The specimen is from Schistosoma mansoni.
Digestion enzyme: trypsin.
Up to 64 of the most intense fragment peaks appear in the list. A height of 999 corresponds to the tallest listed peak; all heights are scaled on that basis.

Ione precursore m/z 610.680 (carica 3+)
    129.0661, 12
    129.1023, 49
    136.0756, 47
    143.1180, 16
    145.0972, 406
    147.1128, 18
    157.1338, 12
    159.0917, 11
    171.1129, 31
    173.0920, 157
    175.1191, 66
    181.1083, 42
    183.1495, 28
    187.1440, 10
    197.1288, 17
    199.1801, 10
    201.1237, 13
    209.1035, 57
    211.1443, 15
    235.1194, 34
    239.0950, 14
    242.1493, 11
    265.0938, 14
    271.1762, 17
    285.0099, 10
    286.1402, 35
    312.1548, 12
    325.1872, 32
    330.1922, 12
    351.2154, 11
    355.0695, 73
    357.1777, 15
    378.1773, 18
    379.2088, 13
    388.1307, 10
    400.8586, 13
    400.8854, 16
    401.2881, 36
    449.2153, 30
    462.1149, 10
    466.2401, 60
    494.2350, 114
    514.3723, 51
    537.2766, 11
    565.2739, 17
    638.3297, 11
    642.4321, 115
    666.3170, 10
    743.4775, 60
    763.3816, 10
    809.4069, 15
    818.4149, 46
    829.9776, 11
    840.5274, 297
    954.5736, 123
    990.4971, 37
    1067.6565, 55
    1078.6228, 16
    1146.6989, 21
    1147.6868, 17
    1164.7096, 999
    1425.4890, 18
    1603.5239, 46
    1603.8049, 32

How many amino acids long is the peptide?
The peptide has 17 residues.

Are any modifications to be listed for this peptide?
Nope.

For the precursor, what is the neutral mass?
Neutral mass = 3 × (m/z − 1.00728) = 1829.018 Da.

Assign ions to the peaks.
y1+ +R = 175.12, y3+ +IL = 401.29, y4+ +L = 514.37, y5+ +Q = 642.43, y6+ +T = 743.48, y7+ +P = 840.53, y8+ +N = 954.57, y9+ +L = 1067.66, y10+ +P = 1164.71, b2+ +TA = 173.09, b7+ = 666.32, b8+ +P = 763.38, b10+ +LN = 990.50, y2-NH3+ = 271.18, y10-H2O+ = 1146.70, y10-NH3+ = 1147.69, a2+ = 145.10, a7+ = 638.33, internal GI-CO = 143.12, internal GI = 171.11, internal AH-CO = 181.11, internal PL-CO = 183.15, internal AH = 209.10, internal PL = 211.14, internal HP = 235.12, internal QL = 242.15, internal DGI = 286.14, internal PLN = 325.19, internal ADGI = 357.18, internal GIAH = 379.21

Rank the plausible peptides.
TADGIAHPLNPTQLILR
Assignment confidence: confident, 99%
Other candidates: -

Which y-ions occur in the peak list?
y1, y3, y4, y5, y6, y7, y8, y9 and y10.

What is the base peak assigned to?
The ion at m/z 1164.7096 is y10+, corresponding to the last 10 residues (PLNPTQLILR), charge 1+.